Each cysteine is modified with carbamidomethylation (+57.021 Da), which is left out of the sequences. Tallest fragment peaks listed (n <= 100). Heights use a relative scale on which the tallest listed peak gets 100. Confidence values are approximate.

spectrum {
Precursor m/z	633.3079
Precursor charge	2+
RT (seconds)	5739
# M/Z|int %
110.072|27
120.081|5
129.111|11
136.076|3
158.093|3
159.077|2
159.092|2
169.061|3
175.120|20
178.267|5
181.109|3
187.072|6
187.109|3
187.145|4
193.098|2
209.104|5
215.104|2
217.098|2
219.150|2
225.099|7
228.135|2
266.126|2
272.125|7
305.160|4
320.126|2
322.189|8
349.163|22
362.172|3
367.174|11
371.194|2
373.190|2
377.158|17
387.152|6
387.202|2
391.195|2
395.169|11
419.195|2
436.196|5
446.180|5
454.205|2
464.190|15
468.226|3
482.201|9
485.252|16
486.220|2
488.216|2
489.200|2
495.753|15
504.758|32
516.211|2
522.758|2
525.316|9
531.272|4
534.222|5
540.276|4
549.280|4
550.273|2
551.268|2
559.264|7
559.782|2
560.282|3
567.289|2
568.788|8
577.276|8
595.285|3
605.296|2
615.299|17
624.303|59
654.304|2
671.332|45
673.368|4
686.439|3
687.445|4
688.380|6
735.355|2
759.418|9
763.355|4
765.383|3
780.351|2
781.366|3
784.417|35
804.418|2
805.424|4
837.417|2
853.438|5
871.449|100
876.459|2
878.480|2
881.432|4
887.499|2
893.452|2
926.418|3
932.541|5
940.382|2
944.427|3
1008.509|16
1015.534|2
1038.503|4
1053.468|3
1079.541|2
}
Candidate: EGAHSIWYFR (99%)
Modifications: none; Formula: C60H80N16O15; Calculated mass: 1264.5989 Da; Error: +1.8 ppm; Bond coverage: 9 of 9; Source protein: Probable ferredoxin reductase protein (RHE_CH01347, Q2KAI5); Protein positions: 350-359; Taxon: Rhizobium etli; Neutral mass: 1264.601 Da
Interpreted peaks:
- y1, 175.120
- y2, 322.189
- y3, 485.252
- y4, 671.332
- y5, 784.417
- y6, 871.449
- y7, 1008.509
- y7^2, 504.758
- y8, 1079.541
- y8^2, 540.276
- y9^2, 568.788
- b2, 187.072
- b4, 395.169
- b5, 482.201
- b6, 595.285
- b7, 781.366
- b8, 944.427
- y1-NH3, 158.093
- y2-NH3, 305.160
- y3-NH3, 468.226
- y4-NH3, 654.304
- y6-H2O, 853.438
- y7-H2O^2, 495.753
- y8-H2O^2, 531.272
- y9-H2O^2, 559.782
- b2-H2O, 169.061
- b4-H2O, 377.158
- b5-H2O, 464.190
- b6-H2O, 577.276
- b7-H2O, 763.355
- b8-H2O, 926.418
- a2, 159.077
- a4, 367.174
- a5, 454.205
- a6, 567.289
- prec-H2O^2, 624.303
- int. AH-CO, 181.109
- int. AH, 209.104
- int. HS, 225.099
- int. GAH, 266.126
- int. SIW, 387.202
- Imm-H, 110.072
- Imm-F, 120.081
- Imm-Y, 136.076
- Imm-W, 159.092
- y9-H2O^2 isotope, 560.282

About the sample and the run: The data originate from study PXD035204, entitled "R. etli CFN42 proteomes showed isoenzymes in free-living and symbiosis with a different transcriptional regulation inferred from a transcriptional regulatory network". The sample originates from Rhizobium etli CFN 42. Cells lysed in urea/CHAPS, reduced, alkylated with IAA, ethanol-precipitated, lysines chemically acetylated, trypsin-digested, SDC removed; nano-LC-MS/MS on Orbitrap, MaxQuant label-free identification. Digestion of the proteins employed trypsin. Instrument = LTQ; fragmentation = HCD.